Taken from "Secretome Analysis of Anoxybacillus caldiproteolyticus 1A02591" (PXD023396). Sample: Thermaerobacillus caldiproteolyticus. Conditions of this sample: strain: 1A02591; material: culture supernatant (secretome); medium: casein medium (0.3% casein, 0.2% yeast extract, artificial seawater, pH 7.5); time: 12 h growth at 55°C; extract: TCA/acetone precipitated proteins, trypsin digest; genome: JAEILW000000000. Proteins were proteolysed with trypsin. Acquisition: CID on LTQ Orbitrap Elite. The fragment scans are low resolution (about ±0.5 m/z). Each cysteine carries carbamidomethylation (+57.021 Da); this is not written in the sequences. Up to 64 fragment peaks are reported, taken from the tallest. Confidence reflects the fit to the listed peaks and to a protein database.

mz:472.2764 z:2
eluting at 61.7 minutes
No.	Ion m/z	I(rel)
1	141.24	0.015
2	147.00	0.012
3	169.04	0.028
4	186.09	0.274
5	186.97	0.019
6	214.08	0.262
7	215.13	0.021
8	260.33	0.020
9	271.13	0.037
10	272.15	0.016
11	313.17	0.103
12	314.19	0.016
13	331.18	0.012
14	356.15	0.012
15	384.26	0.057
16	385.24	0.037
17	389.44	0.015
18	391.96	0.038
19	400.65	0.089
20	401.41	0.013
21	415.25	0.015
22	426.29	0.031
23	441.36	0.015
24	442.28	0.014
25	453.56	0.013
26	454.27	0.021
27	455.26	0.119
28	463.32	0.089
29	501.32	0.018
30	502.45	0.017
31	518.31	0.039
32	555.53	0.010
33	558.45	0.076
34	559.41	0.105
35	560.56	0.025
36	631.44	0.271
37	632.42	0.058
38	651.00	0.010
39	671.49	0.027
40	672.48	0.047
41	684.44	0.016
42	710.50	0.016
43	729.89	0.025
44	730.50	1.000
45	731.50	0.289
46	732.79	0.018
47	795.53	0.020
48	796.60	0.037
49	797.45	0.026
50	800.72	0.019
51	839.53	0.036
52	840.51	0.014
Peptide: NVVLEEIK, 0.99
PTMs: none
Molecular formula: C42H74N10O14
Calculated monoisotopic mass: 942.5386 Da
Error: -0.4 ppm
Matched intensity: 68%
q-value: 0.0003
Source protein: Putative Zn-dependent peptidase (HNR31_000712, A0A7V9Z4K1)
Measured neutral mass: 942.538 Da
Peak labels: 260.33 [y2], 518.31 [y4], 631.44 [y5], 730.50 [y6], 214.08 [b2], 313.17 [b3], 426.29 [b4], 797.45 [b7], 186.09 [a2], 463.32 [precursor-H2O++], 632.42 [y5 isotope], 731.50 [y6 isotope]